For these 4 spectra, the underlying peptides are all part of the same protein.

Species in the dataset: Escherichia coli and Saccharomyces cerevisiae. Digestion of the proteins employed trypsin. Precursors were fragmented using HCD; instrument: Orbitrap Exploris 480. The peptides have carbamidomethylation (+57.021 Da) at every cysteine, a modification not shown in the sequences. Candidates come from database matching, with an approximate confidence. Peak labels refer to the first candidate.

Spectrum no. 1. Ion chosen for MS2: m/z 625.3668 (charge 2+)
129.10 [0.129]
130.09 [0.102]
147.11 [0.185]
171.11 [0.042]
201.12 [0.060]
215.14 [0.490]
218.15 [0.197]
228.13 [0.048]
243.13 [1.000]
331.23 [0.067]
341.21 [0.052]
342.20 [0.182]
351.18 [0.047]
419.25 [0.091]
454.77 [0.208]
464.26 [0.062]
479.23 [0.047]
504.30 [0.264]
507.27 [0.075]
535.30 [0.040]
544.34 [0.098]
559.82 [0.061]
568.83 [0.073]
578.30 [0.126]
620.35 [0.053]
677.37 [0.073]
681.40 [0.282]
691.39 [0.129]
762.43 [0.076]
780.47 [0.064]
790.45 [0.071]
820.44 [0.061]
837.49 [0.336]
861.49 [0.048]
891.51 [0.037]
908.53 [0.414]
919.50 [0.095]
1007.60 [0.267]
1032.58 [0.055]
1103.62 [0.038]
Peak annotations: {"b2": 243.13, "a2": 215.14, "y9": 908.53, "y8": 837.49, "y6": 681.40, "y10": 1007.60, "y10++": 504.30, "y9++": 454.77, "y2": 218.15, "y1": 147.11, "b3": 342.20, "y1-H2O": 129.10, "y1-NH3": 130.09, "y5": 544.34, "b9": 919.50, "y8++": 419.25, "y11++": 568.83, "y3": 331.23, "y7": 780.47, "int(HNVL)": 464.26, "b8": 820.44, "y11-H2O++": 559.82, "y2-NH3": 201.12, "b10": 1032.58, "y6++": 341.21, "int(VAG)": 228.13, "int(VHN)": 351.18, "int(VA)": 171.11, "b11": 1103.62, "y9-NH3": 891.51}
Call: LEVAGVHNVLAK (0.99)

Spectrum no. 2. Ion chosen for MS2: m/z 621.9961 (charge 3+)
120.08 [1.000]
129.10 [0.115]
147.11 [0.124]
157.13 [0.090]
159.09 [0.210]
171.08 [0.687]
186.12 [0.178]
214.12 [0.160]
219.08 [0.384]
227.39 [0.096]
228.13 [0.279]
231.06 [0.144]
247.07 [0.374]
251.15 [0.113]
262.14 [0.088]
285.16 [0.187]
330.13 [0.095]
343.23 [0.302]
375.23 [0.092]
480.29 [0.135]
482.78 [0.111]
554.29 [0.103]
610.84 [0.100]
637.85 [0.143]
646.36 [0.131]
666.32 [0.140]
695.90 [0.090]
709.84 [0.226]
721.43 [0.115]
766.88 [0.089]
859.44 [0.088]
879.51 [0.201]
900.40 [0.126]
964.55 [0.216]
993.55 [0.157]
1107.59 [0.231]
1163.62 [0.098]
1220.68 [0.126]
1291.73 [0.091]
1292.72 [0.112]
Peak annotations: {"a2": 219.08, "b2": 247.07, "y3": 343.23, "y10": 1107.59, "y8": 879.51, "int(NVA)": 285.16, "y9": 993.55, "y12-NH3++": 637.85, "y4": 480.29, "y12++": 646.36, "y11": 1220.68, "y1": 147.11, "y6": 721.43, "y1-H2O": 129.10, "y10++": 554.29, "y11++": 610.84, "y12": 1291.73, "y13++": 695.90, "b16++": 859.44}
Call: N(deam)MINVALNNGTLQHPVK (0.95)

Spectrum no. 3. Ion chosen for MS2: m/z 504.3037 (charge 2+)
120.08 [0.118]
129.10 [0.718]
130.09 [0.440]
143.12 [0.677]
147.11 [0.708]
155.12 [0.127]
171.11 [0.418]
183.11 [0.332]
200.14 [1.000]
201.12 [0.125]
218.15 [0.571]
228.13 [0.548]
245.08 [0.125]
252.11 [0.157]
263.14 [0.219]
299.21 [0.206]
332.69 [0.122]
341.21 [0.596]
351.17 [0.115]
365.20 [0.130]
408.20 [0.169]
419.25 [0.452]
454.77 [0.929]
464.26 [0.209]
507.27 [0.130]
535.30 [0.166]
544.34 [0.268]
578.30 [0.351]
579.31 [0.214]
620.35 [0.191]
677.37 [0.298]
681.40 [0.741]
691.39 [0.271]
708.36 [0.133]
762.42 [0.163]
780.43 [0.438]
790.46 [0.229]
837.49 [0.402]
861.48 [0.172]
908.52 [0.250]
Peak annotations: {"a3": 200.14, "y9++": 454.77, "y6": 681.40, "y1-H2O": 129.10, "y1": 147.11, "a2": 143.12, "y6++": 341.21, "y2": 218.15, "b3": 228.13, "y8++": 419.25, "y1-NH3": 130.09, "b2": 171.11, "y8": 837.49, "b6": 578.30, "b7": 677.37, "y5": 544.34, "y9": 908.52, "b8": 790.46, "b5": 464.26, "b9": 861.48, "int(GVHN)": 408.20, "int(HN)": 252.11, "y2-NH3": 201.12, "y6-NH3++": 332.69}
Call: VAGVHNVLAK (0.99)

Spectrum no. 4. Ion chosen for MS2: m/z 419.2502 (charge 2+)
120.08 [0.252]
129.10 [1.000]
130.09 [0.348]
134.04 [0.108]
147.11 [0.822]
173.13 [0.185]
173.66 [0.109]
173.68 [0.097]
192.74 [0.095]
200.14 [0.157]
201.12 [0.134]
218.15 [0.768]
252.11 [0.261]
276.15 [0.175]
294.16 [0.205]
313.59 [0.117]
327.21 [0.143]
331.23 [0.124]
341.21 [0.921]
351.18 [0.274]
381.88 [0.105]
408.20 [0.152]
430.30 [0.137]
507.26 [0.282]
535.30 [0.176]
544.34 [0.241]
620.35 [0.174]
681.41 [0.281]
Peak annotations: {"a2": 129.10, "y6++": 341.21, "y1": 147.11, "y2": 218.15, "y1-NH3": 130.09, "b5": 507.26, "y6": 681.41, "int(VHN)": 351.18, "int(HN)": 252.11, "y5": 544.34, "b3": 294.16, "b3-H2O": 276.15, "b6": 620.35, "y2-H2O": 200.14, "b4": 408.20, "y4": 430.30, "y2-NH3": 201.12, "y3": 331.23}
Call: GVHNVLAK (0.99)

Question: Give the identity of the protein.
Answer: Small ribosomal subunit protein uS5 (rpsE, P0A7W3, Escherichia coli).

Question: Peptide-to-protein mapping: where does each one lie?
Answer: NMINVALNNGTLQHPVK (70-86), LEVAGVHNVLAK (115-126), VAGVHNVLAK (117-126), GVHNVLAK (119-126).

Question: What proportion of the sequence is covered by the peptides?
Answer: In residues: 29 of 167, or 17%.